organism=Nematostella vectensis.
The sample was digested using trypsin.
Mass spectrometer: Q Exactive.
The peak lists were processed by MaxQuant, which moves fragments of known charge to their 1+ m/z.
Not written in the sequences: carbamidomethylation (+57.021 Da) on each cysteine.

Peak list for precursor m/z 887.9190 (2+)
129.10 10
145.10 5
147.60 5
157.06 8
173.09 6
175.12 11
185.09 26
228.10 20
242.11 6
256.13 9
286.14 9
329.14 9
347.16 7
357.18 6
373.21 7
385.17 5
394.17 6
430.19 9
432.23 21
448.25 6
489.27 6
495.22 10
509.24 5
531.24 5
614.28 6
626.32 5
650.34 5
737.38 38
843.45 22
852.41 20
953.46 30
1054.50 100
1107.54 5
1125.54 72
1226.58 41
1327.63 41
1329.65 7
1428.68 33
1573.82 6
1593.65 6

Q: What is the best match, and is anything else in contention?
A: SSATTTTATTDSTTSSVR
Estimated probability: 0.99

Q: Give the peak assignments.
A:
- 145.10: internal AT-28
- 157.06: b2-18
- 173.09: internal AT
- 175.12: y1
- 228.10: b3-18
- 329.14: b4-18
- 347.16: b4
- 430.19: b5-18
- 448.25: y4
- 531.24: b6-18
- 650.34: y6
- 737.38: y7
- 852.41: y8
- 953.46: y9
- 1054.50: y10
- 1107.54: y11-18
- 1125.54: y11
- 1226.58: y12
- 1327.63: y13
- 1428.68: y14

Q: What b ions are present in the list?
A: b4.

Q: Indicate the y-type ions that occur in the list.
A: y1, y4, y6, y7, y8, y9, y10, y11, y12, y13 and y14.

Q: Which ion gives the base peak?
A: The signal at m/z 1054.50 corresponds to y10, namely the last 10 residues (TTDSTTSSVR), charge 1+.

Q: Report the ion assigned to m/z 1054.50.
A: m/z: 1054.50 | Ion: y10 | Description: the last 10 residues (TTDSTTSSVR), charge 1+